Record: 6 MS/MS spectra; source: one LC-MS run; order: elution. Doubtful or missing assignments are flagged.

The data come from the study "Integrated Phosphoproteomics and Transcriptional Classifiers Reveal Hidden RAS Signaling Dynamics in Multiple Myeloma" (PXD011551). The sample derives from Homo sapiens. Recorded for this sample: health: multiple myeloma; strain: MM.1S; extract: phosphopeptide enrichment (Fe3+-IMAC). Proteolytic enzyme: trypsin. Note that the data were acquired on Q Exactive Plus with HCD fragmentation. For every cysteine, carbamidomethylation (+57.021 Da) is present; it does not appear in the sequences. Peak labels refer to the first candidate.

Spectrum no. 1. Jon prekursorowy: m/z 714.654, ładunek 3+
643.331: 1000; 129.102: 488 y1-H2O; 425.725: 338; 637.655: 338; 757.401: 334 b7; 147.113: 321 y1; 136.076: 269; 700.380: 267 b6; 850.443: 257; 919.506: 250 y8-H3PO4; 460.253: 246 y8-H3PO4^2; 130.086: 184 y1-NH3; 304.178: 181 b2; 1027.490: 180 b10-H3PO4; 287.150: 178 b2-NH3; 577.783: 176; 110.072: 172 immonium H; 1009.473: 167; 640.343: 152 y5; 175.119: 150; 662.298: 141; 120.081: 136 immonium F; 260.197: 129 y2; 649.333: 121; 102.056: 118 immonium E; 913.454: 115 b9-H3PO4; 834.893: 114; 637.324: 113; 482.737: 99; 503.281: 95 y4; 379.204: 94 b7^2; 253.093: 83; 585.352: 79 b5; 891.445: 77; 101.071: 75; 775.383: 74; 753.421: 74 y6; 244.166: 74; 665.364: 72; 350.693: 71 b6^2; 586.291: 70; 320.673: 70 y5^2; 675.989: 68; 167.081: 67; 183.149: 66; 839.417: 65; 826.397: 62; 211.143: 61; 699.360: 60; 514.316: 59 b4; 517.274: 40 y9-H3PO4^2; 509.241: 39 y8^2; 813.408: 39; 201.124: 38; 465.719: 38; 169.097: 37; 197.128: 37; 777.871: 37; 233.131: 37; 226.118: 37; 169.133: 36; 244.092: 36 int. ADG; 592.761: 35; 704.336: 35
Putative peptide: FRPLADGSS[Phospho]NPS[Phospho]LHENLK, probability 0.60; alternatively FRPLADGS[Phospho]SNPS[Phospho]LHENLK, probability 0.35
Localization is not certain.
Taxon: Homo sapiens | Neutral mass: 2140.940 Da

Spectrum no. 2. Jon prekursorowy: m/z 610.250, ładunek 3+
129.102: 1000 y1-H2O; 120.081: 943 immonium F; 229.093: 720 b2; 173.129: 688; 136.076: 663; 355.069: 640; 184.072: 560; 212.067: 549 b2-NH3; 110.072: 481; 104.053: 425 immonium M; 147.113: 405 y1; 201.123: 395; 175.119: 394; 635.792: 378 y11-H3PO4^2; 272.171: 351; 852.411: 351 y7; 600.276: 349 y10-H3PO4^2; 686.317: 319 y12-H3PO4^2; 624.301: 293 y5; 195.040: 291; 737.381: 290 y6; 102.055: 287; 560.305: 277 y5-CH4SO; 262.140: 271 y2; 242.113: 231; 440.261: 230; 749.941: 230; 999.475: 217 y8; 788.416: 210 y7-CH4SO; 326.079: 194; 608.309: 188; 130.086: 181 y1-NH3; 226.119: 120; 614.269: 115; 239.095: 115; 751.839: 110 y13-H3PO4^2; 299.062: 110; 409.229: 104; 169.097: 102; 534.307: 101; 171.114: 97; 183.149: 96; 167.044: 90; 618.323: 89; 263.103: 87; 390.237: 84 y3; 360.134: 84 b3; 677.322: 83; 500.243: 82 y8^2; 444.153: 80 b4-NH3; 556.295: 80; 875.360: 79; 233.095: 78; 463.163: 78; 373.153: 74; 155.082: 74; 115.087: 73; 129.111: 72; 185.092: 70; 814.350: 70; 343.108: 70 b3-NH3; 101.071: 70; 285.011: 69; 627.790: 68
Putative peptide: NNMTAS[Phospho]MFDLSM[Oxidation]KDK, probability 0.99
Monoisotopic mass: 1827.7243 Da | Share of listed intensity explained: 49% | Cleavages seen: 9 of 14 | Neutral mass: 1827.728 Da | Order not shown by the fragments: T4-M7, S11-M12

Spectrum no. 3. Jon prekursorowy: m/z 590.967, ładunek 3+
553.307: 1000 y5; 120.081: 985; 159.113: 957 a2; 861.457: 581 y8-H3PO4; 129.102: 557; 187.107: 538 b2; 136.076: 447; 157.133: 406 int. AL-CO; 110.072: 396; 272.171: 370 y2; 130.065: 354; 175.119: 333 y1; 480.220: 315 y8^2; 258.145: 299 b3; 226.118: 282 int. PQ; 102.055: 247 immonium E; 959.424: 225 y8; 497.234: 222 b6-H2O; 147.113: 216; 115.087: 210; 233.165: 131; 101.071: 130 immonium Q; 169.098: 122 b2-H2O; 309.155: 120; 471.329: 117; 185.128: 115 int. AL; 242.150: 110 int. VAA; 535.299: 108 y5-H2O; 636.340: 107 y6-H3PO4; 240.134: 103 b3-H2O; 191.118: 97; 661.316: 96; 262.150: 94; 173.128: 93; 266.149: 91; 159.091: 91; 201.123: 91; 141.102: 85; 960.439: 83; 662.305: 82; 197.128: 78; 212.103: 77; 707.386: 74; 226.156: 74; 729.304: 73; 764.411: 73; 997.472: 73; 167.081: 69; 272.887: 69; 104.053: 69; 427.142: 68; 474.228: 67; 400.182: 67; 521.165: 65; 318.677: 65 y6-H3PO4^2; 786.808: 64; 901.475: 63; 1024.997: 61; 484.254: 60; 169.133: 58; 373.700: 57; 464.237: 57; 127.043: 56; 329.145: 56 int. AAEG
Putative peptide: SVAAEGALLPQT[Phospho]PPSPR, probability 0.98
Monoisotopic mass: 1769.8713 Da | Share of listed intensity explained: 53% | Cleavages seen: 6 of 16 | Taxon: Homo sapiens | Neutral mass: 1769.879 Da | Order not shown by the fragments: S1-V2, A4-L9, P10-T12, P13-S15

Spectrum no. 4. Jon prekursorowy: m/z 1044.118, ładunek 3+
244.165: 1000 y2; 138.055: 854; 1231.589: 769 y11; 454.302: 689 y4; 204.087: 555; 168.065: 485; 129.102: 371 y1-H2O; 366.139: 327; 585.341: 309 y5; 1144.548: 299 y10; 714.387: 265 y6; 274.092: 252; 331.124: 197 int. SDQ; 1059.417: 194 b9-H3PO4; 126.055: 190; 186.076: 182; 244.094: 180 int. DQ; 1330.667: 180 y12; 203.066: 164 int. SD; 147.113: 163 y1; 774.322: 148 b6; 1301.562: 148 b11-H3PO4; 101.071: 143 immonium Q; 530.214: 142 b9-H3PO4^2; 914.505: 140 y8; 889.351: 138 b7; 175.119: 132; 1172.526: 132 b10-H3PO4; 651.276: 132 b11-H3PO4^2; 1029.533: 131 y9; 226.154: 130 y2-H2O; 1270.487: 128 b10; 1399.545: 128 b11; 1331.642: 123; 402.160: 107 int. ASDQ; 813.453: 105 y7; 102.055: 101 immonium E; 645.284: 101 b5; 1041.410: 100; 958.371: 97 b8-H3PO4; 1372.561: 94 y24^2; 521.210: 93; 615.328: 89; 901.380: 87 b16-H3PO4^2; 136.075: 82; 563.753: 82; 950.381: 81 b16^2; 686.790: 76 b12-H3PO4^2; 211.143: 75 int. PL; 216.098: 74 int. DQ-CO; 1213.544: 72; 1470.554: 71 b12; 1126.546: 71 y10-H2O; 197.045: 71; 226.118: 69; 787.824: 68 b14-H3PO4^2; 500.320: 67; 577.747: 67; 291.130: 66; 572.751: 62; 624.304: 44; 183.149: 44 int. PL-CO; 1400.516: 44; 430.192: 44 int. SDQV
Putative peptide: TREEEEDS[Phospho]TIEASDQVSDDTVEMPLPK, probability 0.85; alternatively TREEEEDST[Phospho]IEASDQVSDDTVEMPLPK, probability 0.10
Localization is not certain.
Monoisotopic mass: 3129.3221 Da | Share of listed intensity explained: 65% | Cleavages seen: 18 of 26 | Taxon: Homo sapiens | Neutral mass: 3129.332 Da | Order not shown by the fragments: T1-E3, S8-I10, S13-Q15, P24-L25

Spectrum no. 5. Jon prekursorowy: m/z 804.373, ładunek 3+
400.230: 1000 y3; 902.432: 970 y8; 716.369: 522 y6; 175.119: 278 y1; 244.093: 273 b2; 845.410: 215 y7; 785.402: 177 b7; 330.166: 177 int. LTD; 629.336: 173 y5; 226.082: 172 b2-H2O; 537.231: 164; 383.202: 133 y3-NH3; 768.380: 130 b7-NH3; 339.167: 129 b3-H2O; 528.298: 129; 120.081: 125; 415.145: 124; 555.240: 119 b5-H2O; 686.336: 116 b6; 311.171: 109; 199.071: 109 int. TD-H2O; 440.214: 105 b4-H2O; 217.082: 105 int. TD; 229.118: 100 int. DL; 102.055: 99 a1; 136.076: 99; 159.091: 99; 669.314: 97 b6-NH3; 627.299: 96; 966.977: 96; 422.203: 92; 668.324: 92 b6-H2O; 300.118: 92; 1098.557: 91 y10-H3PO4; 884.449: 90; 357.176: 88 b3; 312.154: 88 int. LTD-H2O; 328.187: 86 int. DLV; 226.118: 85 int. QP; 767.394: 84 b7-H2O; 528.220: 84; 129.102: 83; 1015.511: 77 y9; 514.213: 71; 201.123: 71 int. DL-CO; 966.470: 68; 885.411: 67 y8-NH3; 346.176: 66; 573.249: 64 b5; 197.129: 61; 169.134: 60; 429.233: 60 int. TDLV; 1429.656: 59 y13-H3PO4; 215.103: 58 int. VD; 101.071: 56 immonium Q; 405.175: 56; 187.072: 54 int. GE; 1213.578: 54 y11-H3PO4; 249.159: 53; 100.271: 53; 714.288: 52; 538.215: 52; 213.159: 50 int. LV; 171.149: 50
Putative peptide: ENLTDLVVDTDT[Phospho]LGESTQPQR, probability 0.90; alternatively ENLTDLVVDT[Phospho]DTLGESTQPQR, probability 0.05
Localization is not certain.
Monoisotopic mass: 2410.0901 Da | Share of listed intensity explained: 75% | Cleavages seen: 12 of 20 | Taxon: Homo sapiens | Neutral mass: 2410.097 Da | Order not shown by the fragments: E1-N2, T4-D5, V8-T12, T17-Q18, P19-Q20

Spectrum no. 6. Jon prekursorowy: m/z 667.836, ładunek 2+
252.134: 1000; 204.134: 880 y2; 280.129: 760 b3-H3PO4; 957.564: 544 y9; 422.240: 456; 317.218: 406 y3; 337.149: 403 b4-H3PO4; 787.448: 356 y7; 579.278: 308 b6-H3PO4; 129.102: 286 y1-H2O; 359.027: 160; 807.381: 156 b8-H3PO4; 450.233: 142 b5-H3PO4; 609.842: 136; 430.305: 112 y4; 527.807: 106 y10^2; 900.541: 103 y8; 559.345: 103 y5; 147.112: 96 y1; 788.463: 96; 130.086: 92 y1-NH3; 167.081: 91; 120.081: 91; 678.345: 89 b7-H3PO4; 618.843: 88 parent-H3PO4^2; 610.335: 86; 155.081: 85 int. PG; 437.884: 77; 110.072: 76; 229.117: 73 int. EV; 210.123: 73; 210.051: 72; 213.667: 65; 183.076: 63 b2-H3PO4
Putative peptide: [Acetyl]-AS[Phospho]PGIEVELLGK, probability 0.99
Monoisotopic mass: 1333.6530 Da | Share of listed intensity explained: 68% | Cleavages seen: 9 of 11 | Taxon: Homo sapiens | Neutral mass: 1333.657 Da | Order not shown by the fragments: A1-S2, E6-V7